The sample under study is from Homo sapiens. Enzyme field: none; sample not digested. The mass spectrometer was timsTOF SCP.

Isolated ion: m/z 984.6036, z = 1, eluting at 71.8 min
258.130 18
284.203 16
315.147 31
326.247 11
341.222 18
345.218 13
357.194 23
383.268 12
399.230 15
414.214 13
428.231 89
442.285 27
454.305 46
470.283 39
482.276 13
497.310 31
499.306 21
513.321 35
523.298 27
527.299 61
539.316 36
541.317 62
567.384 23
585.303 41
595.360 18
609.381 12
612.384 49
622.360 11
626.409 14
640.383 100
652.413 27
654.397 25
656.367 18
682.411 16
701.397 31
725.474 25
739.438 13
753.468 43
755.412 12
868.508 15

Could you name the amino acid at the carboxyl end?
Valine, symbol V.

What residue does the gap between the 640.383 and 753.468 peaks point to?
A gap of 113.085 fits leucine or isoleucine (L/I), residue mass 113.084.

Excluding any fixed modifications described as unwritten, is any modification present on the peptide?
No, there is none to report.

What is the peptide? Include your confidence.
{"VLAWGLLNV": 0.99}

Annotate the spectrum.
- b6, 640.383
- LAWG internal, 428.231
- b5, 527.299
- a6, 612.384
- b7, 753.468
- b4, 470.283
- y6, 701.397
- AWG internal, 315.147
- a4, 442.285
- a7, 725.474
- WGL internal, 357.194
- a5, 499.306
- LLN internal, 341.222
- b3, 284.203
- y8-NH3, 868.508
- y3, 345.218
- y7-NH3, 755.412
- b6-H2O, 622.360

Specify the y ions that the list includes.
y3 and y6.

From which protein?
Transmembrane protein 209 (TMEM209, Q96SK2), residues 29 to 37.

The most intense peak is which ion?
The peak at m/z 640.383 belongs to b6, i.e. the first 6 residues (VLAWGL), charge 1+.